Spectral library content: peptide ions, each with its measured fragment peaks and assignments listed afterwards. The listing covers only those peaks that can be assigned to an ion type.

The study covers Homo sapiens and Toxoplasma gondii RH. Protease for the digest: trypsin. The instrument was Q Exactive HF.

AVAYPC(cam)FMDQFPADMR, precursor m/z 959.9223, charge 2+
1514.623; 100 y12
1257.543; 30 y10
1110.467; 22 y9
864.403; 20 y7
979.433; 17 y8
1417.567; 13 y11
589.277; 12 y5
306.160; 10 y2
736.346; 8 y6
847.383; 7 y7-NH3
242.150; 6 b3
171.113; 3 b2
651.229; 3 int(PC(cam)FMD)
405.160; 3 int(PC(cam)F)
258.091; 2 int(PC(cam))
572.246; 2 y5-NH3
757.810; 1 y12^2
136.076; 1 imm(Y)
143.118; 1 a2
175.119; 1 y1
ID confidence: high, 99%